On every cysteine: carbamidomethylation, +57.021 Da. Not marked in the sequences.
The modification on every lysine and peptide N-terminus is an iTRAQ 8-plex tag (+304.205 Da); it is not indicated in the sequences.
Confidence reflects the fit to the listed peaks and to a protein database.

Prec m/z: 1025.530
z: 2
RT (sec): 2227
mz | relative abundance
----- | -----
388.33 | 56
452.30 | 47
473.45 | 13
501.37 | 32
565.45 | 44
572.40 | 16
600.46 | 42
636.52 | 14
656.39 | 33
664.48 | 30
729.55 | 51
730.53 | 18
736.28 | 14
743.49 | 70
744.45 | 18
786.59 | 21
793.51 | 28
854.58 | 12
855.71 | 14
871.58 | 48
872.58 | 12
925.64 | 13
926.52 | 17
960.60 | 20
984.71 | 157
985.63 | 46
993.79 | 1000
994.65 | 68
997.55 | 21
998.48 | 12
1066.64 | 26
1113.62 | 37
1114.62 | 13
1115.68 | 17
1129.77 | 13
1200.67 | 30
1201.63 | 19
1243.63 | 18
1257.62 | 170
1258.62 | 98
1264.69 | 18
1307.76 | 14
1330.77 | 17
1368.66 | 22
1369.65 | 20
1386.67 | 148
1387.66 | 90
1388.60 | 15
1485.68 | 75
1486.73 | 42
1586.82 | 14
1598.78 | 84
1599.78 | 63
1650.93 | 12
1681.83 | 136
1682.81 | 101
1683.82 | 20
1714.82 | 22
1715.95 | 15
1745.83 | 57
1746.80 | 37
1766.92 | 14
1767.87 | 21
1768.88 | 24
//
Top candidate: M[+15.9949]LVEGSELQSGAQQPR
Match probability: 99%
Calculated mass: 2049.0468 Da; Share of listed intensity explained: 42%; Cleavages seen: 10 of 15; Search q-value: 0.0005; Residues the ladder does not order: G11-R16
Ion assignments: b1 at 452.30; b2 at 565.45; y6 at 656.39; b3 at 664.48; y7 at 743.49; y7 isotope at 744.45; b4 at 793.51; y8 at 871.58; y8 isotope at 872.58; y9 at 984.71; y9 isotope at 985.63; b7 at 1066.64; y10 at 1113.62; y10 isotope at 1114.62; y11 at 1200.67; y11 isotope at 1201.63; y12 at 1257.62; y12 isotope at 1258.62; b9 at 1307.76; y13-H2O at 1368.66; y13 at 1386.67; y13 isotope at 1387.66; y14 at 1485.68; y14 isotope at 1486.73; y15 at 1598.78; y15 isotope at 1599.78

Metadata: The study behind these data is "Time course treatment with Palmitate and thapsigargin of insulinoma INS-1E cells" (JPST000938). Source species: Rattus rattus. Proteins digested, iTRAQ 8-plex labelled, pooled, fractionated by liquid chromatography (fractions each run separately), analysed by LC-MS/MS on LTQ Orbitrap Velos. Experimental condition: material: INS-1E insulinoma cells; strain: INS-1E. Enzymatic digestion was performed using trypsin. Spectra were recorded on LTQ Orbitrap Velos using CID fragmentation. MS2 resolution: low (0.5 m/z tolerance).